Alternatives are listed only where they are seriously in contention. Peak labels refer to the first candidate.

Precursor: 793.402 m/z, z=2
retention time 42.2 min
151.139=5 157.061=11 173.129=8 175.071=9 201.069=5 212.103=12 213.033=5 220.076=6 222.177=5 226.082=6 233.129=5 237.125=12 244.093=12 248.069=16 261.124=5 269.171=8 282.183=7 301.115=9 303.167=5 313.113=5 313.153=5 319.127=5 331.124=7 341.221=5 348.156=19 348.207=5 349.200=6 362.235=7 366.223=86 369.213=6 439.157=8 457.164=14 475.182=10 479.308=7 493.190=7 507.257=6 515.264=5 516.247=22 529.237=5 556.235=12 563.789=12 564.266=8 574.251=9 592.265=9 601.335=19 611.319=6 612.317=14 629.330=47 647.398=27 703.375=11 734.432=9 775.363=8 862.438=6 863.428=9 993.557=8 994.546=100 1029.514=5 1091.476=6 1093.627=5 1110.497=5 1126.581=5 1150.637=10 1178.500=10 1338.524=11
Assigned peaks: {"y2": 269.171, "y3": 366.223, "y4": 479.308, "y6": 647.398, "y7": 734.432, "y9": 994.546, "y11": 1150.637, "b2": 175.071, "b6": 493.190, "b7": 592.265, "y3-NH3": 349.200, "b2-H2O": 157.061, "b3-H2O": 244.093, "b4-H2O": 331.124, "b6-H2O": 475.182, "b7-H2O": 574.251, "a7": 564.266, "int PN": 212.103, "int PY-CO": 233.129, "int PY": 261.124, "int PAI": 282.183, "int SSSG": 319.127, "int PYS": 348.156, "int SPAI": 369.213, "int PYSPA": 516.247, "int PYSPAI": 629.330}
Possible sequences:
#1 SSSSSGVPYSPAIPNK(+8.01), 99%
Chemical formula: C62[13C]6H108N16[15N]2O25 | Matched intensity: 61% | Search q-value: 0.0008

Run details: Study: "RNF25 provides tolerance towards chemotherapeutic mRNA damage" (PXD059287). The sample material stems from Homo sapiens. The study asks how cells tolerate RNA damage caused by the chemotherapeutic nucleoside analogue azacytidine, and identifies RNF25 as a resistance factor and GCN1/GCN2 as mediators of the integrated stress response. Triple-SILAC-labelled HAP1 cells of different genotypes (control AAVS, RNF25, GCN1 or GCN2 knockout) were treated with cytidine or azacytidine for 4 hours. Labels were pooled, and ubiquitylome (diGly) and phosphoproteome enrichments were analysed. The sample: strain: HAP1; material: cells; dose: 5 µM; time: 4 hours; extract: diGly (ubiquitin remnant) peptide enrichment. The proteins underwent trypsin digestion. Fragmentation: HCD; instrument: Q Exactive Plus.